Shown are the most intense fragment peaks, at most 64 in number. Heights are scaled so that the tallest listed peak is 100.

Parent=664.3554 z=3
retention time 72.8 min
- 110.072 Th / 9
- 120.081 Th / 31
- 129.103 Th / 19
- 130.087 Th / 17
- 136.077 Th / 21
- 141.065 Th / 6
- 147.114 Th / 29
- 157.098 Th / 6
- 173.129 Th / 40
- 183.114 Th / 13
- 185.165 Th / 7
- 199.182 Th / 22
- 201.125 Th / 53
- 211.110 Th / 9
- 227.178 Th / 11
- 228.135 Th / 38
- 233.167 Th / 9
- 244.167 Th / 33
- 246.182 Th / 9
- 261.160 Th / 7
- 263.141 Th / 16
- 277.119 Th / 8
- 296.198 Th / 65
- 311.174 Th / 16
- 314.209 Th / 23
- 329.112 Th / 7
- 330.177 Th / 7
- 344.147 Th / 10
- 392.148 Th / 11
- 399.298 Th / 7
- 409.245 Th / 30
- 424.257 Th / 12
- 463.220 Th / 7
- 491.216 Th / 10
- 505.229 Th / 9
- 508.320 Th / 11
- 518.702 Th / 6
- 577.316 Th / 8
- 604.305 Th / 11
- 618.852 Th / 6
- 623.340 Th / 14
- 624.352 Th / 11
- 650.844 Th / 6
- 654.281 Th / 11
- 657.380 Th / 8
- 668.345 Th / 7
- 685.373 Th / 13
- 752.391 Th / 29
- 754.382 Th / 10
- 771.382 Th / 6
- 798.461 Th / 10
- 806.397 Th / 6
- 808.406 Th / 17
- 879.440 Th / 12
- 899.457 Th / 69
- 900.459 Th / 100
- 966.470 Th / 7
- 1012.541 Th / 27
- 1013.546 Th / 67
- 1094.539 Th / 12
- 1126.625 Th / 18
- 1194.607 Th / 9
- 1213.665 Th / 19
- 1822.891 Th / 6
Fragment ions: 120.081 = immonium F | 129.103 = y1-H2O | 130.087 = y1-NH3 | 147.114 = y1 | 211.110 = b2-NH3 | 228.135 = b2 | 244.167 = y2 | 311.174 = internal NVP | 424.257 = internal PGGVL | 657.380 = a7 | 668.345 = b7-NH3 | 685.373 = b7 | 798.461 = b8 | 808.406 = y7 | 879.440 = y8 | 966.470 = y9 | 1094.539 = y11
Peptide candidates:
1. LNFPGGVLVGASAGFM[Oxidation]NVPK: 99%
Modified residues: oxidation on M16
Elemental formula: C91H143N23O25S
Theoretical neutral mass: 1990.0346 Da
Matched intensity: 25%
Bonds covered: 9 of 19
Protein match: Probable electron transfer flavoprotein-ubiquinone oxidoreductase, mitochondrial (CIR2, Q08822)
Protein's organism: Saccharomyces cerevisiae

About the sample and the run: The sample analysed here came from Saccharomyces cerevisiae. Sample conditions: material: mitochondria; genotype: fmp40 deletion; method: Orbitrap Exploris 480, DDA positive mode. Peptides were generated by digestion with trypsin. Tandem mass spectra were obtained by HCD.